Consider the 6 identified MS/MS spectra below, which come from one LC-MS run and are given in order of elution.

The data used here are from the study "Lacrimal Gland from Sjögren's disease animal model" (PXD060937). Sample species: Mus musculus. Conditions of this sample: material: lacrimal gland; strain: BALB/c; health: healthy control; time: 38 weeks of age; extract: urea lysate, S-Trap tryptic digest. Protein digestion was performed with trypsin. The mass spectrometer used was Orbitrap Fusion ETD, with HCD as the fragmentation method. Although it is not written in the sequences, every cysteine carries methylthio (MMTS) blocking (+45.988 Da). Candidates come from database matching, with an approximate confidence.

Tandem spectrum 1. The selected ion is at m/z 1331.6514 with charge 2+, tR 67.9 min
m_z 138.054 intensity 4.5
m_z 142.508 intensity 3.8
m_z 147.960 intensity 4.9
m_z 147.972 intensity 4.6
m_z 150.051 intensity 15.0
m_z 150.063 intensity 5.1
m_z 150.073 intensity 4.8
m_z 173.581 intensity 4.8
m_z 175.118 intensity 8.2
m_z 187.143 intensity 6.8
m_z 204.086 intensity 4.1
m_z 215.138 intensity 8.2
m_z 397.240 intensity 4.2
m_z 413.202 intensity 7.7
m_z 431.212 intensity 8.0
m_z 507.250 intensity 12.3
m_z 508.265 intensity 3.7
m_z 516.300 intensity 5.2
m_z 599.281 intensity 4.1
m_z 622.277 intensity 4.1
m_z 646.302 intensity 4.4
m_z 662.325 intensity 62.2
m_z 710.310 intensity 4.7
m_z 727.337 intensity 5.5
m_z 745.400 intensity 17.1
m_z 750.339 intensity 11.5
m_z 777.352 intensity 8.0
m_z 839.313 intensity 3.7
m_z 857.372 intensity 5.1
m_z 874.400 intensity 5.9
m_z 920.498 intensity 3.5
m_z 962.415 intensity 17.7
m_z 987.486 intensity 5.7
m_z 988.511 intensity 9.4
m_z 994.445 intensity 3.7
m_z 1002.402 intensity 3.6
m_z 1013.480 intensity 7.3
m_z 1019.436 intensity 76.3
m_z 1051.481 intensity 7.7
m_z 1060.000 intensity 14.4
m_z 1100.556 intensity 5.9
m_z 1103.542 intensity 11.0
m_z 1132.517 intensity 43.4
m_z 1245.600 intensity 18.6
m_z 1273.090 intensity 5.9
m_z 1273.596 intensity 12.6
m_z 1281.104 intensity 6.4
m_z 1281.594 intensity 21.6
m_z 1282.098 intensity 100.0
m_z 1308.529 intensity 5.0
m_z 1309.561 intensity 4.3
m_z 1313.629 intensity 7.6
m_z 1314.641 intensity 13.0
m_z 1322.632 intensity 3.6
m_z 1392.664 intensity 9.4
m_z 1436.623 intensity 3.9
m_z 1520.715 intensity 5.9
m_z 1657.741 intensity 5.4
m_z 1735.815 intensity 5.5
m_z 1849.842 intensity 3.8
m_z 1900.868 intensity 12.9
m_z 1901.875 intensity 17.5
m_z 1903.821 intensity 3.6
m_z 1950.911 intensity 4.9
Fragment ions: 175.118 -> y1 +R, 507.250 -> y5, 622.277 -> y6 +D, 750.339 -> y7 +Q, 962.415 -> y9 +PD, 1019.436 -> y10 +G, 1132.517 -> y11 +L, 1245.600 -> y12 +I, 1392.664 -> y13 +F, 1520.715 -> y14 +Q, 1735.815 -> y16 +SQ, 1849.842 -> y17 +N, 1950.911 -> y18 +T, 1060.000 -> y20^2 +PA, 215.138 -> b2 +TL, 431.212 -> b4 +ES, 1002.402 -> y10-NH3, 1051.481 -> y20-NH3^2, 413.202 -> b4-H2O, 187.143 -> a2, 1322.632 -> precursor-H2O^2
Ranked matches:
1. TLESLPATNSQQFILGPDQDSTGSR [99%]
Monoisotopic mass: 2661.2882 Da; Precursor error: +0.0 ppm; Organism: Mus musculus; Precursor neutral mass: 2661.288 Da

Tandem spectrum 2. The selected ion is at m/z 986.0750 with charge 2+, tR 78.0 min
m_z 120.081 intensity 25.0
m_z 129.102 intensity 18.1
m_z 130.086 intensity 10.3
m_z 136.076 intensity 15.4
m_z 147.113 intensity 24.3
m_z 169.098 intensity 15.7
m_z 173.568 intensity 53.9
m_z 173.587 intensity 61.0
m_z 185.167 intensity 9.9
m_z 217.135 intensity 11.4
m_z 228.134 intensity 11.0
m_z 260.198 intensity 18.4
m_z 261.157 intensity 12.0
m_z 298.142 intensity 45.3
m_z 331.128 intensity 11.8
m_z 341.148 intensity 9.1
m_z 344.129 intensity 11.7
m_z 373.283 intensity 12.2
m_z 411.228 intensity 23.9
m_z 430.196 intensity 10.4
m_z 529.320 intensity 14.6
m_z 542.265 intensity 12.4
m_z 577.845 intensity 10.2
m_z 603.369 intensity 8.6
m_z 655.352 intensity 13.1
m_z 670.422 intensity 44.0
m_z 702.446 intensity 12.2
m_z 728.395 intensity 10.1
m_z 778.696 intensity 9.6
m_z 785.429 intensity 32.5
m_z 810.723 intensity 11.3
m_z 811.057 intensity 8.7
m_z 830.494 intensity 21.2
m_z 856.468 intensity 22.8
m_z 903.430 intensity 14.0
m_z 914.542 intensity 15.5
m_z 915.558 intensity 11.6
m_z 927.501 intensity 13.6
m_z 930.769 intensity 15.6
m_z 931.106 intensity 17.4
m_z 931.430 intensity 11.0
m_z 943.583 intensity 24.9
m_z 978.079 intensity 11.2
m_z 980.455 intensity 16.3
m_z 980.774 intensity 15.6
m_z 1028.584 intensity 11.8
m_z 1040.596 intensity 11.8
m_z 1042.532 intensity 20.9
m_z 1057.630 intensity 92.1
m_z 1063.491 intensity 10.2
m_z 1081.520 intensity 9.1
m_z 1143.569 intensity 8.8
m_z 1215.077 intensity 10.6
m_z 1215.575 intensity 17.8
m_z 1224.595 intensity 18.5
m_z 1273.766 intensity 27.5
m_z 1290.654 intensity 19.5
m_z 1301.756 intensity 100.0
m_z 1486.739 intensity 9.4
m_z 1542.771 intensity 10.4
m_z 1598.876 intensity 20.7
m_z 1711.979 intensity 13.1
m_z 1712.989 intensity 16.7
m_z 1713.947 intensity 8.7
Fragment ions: 147.113 -> y1 +K, 260.198 -> y2 +I, 373.283 -> y3 +L, 670.422 -> y6 +PAE, 914.542 -> y8 +PF, 1028.584 -> y9 +N, 603.369 -> b5, 702.446 -> b6 +V, 830.494 -> b7 +Q, 943.583 -> b8 +L, 1057.630 -> b9 +N, 529.320 -> b9^2, 577.845 -> b10^2 +P, 1301.756 -> b11 +F, 1598.876 -> b14 +PAE, 1711.979 -> b15 +L, 856.468 -> b15^2, 129.102 -> y1-H2O, 130.086 -> y1-NH3, 1040.596 -> b9-NH3, 169.098 -> internal PA, 298.142 -> internal PAE, 411.228 -> internal PAEL, 542.265 -> internal PFPAE, 655.352 -> internal PFPAEL, 120.081 -> immonium F, 1712.989 -> b15 M+1
Ranked matches:
1. RFLSVVQLNPFPAELIK [99%]
Monoisotopic mass: 1970.1353 Da; Precursor error: +0.1 ppm; Organism: Mus musculus; Precursor neutral mass: 1970.135 Da

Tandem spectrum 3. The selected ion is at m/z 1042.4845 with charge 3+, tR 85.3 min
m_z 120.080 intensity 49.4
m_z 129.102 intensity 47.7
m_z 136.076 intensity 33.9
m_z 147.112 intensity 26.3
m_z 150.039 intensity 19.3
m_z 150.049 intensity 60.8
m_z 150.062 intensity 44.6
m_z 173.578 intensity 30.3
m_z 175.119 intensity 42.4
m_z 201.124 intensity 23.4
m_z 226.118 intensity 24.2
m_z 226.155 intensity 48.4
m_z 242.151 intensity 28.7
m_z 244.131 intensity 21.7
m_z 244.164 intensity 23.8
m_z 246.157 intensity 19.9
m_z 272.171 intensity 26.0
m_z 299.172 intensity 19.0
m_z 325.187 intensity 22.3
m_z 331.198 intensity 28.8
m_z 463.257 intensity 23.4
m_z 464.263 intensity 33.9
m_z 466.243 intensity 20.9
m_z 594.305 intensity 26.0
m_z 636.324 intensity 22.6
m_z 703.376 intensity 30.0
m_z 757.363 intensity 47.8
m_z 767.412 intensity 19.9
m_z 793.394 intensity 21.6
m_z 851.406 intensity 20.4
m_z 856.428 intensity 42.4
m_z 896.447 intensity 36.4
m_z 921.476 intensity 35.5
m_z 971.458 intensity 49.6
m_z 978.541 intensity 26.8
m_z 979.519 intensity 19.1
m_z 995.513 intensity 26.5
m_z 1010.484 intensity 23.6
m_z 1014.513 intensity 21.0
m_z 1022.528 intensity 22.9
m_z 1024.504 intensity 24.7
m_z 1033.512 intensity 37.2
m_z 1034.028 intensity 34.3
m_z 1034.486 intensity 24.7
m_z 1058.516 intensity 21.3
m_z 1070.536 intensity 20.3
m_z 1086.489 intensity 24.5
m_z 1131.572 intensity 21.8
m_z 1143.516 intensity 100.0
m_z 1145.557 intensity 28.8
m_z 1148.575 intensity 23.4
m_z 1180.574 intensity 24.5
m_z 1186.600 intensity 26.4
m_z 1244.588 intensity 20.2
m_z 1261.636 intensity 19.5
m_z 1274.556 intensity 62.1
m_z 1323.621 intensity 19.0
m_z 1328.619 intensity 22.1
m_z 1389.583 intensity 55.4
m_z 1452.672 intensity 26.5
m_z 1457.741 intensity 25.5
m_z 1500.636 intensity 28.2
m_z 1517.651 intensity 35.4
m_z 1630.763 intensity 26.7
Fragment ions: 175.119 -> y1 +R, 466.243 -> y3 +QY, 594.305 -> y4 +Q, 757.363 -> y5 +Y, 856.428 -> y6 +V, 971.458 -> y7 +D, 1086.489 -> y8 +D, 1143.516 -> y9 +G, 1274.556 -> y10 +M, 1389.583 -> y11 +D, 1517.651 -> y12 +Q, 1500.636 -> y12-NH3, 1180.574 -> b12-NH3, 299.172 -> internal GQL, 136.076 -> immonium Y
Ranked matches:
1. SDPKPGGTTQEVGQLLQDMGDDVYQQYR [90%]
Monoisotopic mass: 3124.4408 Da; Precursor error: -2.9 ppm; Organism: Mus musculus; Precursor neutral mass: 3124.432 Da

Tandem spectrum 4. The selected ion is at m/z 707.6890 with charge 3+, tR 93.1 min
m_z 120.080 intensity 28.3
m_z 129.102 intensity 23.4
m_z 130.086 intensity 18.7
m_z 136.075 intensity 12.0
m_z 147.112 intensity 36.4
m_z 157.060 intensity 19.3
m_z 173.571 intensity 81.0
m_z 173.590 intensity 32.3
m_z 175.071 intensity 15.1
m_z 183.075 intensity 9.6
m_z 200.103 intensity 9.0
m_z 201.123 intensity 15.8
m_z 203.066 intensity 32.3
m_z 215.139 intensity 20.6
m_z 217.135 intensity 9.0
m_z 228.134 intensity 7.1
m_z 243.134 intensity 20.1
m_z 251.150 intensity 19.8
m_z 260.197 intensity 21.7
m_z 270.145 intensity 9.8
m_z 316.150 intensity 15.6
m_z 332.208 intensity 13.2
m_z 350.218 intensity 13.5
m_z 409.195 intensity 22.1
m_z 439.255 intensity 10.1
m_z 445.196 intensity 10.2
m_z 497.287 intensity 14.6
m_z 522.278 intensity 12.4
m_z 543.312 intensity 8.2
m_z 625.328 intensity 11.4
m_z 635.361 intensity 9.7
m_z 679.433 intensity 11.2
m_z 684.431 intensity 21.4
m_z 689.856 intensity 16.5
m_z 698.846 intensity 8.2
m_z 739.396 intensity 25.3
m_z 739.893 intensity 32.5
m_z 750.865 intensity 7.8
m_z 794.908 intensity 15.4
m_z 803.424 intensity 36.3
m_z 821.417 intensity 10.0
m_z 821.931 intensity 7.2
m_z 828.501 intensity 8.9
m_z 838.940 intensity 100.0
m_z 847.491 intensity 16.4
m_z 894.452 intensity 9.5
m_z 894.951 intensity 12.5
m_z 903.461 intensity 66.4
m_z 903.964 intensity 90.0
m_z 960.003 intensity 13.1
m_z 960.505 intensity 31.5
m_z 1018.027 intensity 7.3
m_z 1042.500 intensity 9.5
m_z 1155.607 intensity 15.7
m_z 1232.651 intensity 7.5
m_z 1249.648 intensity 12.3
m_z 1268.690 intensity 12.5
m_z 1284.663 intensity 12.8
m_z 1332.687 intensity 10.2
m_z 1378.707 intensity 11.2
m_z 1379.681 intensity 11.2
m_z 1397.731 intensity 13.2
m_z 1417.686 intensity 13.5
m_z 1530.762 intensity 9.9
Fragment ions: 147.112 -> y1 +K, 260.197 -> y2 +L, 409.195 -> y3 +C, 522.278 -> y4 +L, 635.361 -> y5 +L, 1249.648 -> y10, 625.328 -> y10^2, 1378.707 -> y11 +E, 689.856 -> y11^2, 739.396 -> y12^2 +V, 803.424 -> y13^2 +Q, 838.940 -> y14^2 +A, 903.461 -> y15^2 +E, 960.003 -> y16^2 +L, 203.066 -> b2 +SD, 316.150 -> b3 +L, 445.196 -> b4 +E, 129.102 -> y1-H2O, 130.086 -> y1-NH3, 1232.651 -> y10-NH3, 794.908 -> y13-NH3^2, 894.452 -> y15-H2O^2, 894.951 -> y15-NH3^2, 175.071 -> a2, 200.103 -> internal AQ, 201.123 -> internal SL, 215.139 -> internal LE-CO, 228.134 -> internal QV, 243.134 -> internal LE, 739.893 -> y12^2 M+1, 903.964 -> y15^2 M+1
Ranked matches:
1. SDLEAQVESLREELLCLK [99%]
Monoisotopic mass: 2120.0493 Da; Precursor error: -2.0 ppm; Organism: Mus musculus; Precursor neutral mass: 2120.045 Da

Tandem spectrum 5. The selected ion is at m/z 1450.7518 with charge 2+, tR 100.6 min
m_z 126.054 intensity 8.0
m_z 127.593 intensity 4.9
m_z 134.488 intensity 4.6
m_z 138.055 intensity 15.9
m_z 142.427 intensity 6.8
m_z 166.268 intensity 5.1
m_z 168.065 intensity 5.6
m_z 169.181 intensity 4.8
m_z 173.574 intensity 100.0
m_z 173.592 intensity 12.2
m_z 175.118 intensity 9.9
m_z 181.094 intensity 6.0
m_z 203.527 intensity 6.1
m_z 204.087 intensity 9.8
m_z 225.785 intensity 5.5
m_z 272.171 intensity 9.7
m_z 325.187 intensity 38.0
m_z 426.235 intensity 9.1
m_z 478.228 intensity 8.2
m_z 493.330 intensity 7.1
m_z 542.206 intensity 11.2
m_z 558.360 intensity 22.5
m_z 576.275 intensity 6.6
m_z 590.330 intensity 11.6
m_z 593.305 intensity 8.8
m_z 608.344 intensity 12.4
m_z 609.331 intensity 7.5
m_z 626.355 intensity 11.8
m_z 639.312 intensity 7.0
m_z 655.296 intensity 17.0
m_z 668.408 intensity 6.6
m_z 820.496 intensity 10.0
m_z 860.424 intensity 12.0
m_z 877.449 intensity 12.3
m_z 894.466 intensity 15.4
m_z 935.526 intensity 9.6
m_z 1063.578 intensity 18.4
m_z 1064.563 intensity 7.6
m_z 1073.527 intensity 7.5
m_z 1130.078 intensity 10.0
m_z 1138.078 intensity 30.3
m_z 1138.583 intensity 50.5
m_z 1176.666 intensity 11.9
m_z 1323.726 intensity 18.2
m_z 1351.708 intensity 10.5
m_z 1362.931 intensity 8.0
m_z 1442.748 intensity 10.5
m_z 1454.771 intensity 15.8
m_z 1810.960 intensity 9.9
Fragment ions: 558.360 -> y5, 820.496 -> y7 +YV, 935.526 -> y8 +D, 1063.578 -> y9 +Q, 1176.666 -> y10 +I, 1323.726 -> y11 +F, 1454.771 -> y12 +M, 1138.078 -> y20^2, 626.355 -> b6, 894.466 -> b9 +PGN, 608.344 -> b6-H2O, 609.331 -> b6-NH3, 877.449 -> b9-NH3, 325.187 -> internal PLN, 426.235 -> internal TPLN, 593.305 -> internal PLNPGN, 1138.583 -> y20^2 M+1
Ranked matches:
1. ISTPLNPGNPVNNQMFIQDYVANLLK [90%]
Monoisotopic mass: 2899.4902 Da; Precursor error: -0.4 ppm; Organism: Mus musculus; Precursor neutral mass: 2899.489 Da

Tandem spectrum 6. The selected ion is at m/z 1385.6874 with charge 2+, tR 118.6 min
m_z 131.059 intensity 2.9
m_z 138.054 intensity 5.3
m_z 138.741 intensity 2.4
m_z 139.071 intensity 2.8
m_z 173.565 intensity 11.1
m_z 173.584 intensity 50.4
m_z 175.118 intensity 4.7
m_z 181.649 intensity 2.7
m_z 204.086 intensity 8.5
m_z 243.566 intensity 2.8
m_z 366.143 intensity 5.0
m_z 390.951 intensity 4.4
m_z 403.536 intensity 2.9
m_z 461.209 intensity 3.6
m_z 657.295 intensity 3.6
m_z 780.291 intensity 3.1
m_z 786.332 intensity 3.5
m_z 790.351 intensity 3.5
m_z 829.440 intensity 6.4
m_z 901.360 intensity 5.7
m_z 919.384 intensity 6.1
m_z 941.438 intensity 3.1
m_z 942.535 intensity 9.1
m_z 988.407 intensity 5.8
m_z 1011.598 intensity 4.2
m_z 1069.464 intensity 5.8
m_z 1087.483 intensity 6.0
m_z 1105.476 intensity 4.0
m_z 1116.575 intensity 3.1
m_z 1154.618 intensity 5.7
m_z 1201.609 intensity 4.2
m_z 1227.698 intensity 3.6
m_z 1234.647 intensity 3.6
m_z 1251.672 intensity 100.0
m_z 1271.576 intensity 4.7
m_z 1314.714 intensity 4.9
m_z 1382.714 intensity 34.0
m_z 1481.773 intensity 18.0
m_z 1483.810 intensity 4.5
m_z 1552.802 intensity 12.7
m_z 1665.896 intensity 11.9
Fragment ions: 175.118 -> y1 +R, 829.440 -> y8, 942.535 -> y9 +I, 1154.618 -> y11 +PD, 1251.672 -> y12 +P, 1382.714 -> y13 +M, 1481.773 -> y14 +V, 1552.802 -> y15 +A, 1665.896 -> y16 +L, 919.384 -> b8, 1105.476 -> b10 +SV, 1234.647 -> y12-NH3, 657.295 -> b6-H2O, 786.332 -> b7-H2O, 901.360 -> b8-H2O, 988.407 -> b9-H2O, 1087.483 -> b10-H2O, 1271.576 -> b12-H2O
Ranked matches:
1. SVLEDMEDSVLAVMPPDIAAEAQALR [90%]
Monoisotopic mass: 2769.3565 Da; Precursor error: +1.4 ppm; Organism: Mus musculus; Precursor neutral mass: 2769.360 Da